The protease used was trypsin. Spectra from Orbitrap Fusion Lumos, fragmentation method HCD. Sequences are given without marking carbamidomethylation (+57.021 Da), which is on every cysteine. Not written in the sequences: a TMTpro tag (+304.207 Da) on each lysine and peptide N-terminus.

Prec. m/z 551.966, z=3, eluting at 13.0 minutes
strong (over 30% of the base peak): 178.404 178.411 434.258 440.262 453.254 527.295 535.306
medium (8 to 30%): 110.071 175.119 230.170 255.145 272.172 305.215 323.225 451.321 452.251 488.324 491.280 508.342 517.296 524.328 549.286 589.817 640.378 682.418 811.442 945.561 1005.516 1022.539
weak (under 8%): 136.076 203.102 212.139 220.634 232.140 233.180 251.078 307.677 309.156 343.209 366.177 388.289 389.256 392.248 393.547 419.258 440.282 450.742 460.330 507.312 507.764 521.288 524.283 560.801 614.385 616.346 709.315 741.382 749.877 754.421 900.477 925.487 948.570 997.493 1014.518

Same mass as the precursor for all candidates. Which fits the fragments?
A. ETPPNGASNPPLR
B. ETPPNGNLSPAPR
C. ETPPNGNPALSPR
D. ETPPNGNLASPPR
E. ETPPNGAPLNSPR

Select B (ETPPNGNLSPAPR). b and y ions with a match: 8 for A, 15 for B, 11 for C, 12 for D and 9 for E.

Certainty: very strong
Peak assignments: 535.306 = b2; 527.295 = y5; 440.262 = y4; 434.258 = b1; 517.296 = b2-H2O; 640.378 = y6; 255.145 = y2-NH3; 811.442 = y8; 305.215 = whole tag; 272.172 = y2; 1022.539 = y10; 175.119 = y1; 1005.516 = y10-NH3; 925.487 = y9; 997.493 = b7-NH3; 507.312 = a2; 309.156 = int. PPN; 1014.518 = b7; 220.634 = y4++; 754.421 = y7; 343.209 = y3; 900.477 = b6; 366.177 = int. PPNG